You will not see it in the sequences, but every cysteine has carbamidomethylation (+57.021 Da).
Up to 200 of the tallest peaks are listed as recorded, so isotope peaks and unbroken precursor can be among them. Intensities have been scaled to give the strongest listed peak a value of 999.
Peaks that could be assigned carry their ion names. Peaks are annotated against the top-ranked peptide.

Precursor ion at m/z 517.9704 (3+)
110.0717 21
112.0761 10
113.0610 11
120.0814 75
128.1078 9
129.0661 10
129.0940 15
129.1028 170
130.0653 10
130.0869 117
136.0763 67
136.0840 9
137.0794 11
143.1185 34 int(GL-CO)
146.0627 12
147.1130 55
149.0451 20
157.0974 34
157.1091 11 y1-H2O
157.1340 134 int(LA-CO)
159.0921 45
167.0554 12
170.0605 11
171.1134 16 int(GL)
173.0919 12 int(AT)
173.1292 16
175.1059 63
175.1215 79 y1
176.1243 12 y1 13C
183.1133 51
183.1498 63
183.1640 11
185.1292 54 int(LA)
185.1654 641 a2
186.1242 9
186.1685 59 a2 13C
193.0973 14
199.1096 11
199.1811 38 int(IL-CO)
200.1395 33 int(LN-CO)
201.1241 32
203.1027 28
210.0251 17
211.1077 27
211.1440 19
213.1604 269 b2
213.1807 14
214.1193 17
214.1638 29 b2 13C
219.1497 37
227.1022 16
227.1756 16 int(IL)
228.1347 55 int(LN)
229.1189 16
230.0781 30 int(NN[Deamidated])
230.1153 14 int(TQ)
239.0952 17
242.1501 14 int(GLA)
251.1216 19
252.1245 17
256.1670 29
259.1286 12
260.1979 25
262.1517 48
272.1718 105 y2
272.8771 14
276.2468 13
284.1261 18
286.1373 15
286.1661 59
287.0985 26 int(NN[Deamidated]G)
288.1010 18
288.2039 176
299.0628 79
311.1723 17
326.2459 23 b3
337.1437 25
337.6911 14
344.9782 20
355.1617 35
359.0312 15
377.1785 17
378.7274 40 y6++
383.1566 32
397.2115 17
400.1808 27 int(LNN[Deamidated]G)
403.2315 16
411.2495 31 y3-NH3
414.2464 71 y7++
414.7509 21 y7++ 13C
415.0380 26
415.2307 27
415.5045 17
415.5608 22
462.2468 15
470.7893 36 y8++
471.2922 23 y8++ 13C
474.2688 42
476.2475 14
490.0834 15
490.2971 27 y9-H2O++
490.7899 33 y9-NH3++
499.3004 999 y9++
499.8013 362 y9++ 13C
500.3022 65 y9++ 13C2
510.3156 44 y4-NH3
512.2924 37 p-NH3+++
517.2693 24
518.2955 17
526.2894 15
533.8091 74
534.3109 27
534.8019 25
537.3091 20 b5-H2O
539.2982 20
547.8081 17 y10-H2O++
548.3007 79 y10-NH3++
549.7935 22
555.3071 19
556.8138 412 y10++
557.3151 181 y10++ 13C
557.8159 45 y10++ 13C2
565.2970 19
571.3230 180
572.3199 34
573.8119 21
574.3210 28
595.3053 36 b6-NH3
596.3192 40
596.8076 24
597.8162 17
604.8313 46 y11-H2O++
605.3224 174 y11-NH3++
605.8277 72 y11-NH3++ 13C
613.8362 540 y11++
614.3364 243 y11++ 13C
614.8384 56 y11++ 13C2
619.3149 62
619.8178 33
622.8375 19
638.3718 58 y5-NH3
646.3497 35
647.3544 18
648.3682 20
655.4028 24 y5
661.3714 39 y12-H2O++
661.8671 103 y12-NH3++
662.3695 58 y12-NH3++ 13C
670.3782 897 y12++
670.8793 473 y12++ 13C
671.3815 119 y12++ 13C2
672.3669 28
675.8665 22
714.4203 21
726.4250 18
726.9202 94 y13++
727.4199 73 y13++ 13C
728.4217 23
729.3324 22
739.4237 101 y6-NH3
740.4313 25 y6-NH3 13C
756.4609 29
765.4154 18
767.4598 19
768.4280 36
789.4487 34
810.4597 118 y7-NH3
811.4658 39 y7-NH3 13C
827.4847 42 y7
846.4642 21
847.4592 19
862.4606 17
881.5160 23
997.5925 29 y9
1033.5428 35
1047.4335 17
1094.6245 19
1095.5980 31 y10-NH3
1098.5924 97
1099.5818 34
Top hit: VILNN[Deamidated]GLATQVRPR (0.99)
Modifications: deamidation on N5
Elemental formula: C67H118N22O20
Calculated mass: 1550.8893 Da
Precursor mass error: +0.1 ppm
Intensity explained: 69%
Bond coverage: 11 of 13
From protein: Reticulon-like protein (FUG_LOCUS350199, A0A4U9EIA0)
Protein positions: 130-143

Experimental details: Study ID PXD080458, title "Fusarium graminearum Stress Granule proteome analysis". Sample source (organism): Fusarium graminearum. Sample conditions: extract: stress granule-enriched fraction. The protease here was trypsin. What were the spectra measured on? Q Exactive.